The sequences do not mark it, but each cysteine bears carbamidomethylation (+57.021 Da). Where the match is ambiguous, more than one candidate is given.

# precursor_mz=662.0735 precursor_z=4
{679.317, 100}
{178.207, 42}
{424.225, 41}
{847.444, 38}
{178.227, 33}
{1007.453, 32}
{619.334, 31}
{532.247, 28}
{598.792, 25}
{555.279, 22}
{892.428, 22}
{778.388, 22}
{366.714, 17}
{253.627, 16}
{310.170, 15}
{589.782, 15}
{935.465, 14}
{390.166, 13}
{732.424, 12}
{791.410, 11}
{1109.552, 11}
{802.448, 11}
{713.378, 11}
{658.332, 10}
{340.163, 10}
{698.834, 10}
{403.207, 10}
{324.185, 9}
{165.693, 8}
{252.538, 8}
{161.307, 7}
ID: HRPDLLDFDSLSK[GG]DNVFENNR [confident, 99%]
Modified residues: a diglycine remnant of ubiquitin on K13; Chemical formula: C113H173N35O39; Explained intensity: 72%; Bonds covered: 12 of 20; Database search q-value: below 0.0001; Organism: Homo sapiens; Residues whose order the peaks leave open: H1-D4, F8-D9, L11-K13, N19-R21
Ions assigned: y5 at 679.317, b7++ at 424.225, b7 at 847.444, y8 at 1007.453, b5 at 619.334, y4 at 532.247, b10++ at 598.792, b9++ at 555.279, y7 at 892.428, y6 at 778.388, b6++ at 366.714, b4++ at 253.627, b5++ at 310.170, b10-H2O++ at 589.782, b6 at 732.424, b9 at 1109.552, y5++ at 340.163, y3 at 403.207

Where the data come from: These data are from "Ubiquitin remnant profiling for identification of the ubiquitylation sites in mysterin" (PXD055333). Species of origin: Homo sapiens. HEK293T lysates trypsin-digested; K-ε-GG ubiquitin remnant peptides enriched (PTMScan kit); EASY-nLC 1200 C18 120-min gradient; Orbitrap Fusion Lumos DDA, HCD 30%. Experimental condition: strain: HEK293T; material: cells; genotype: mysterin RING finger mutant (H4014N) overexpression; extract: K-ε-GG ubiquitin remnant peptide enrichment. The protease used was trypsin. Mass spectrometer Orbitrap Fusion Lumos, fragmentation HCD.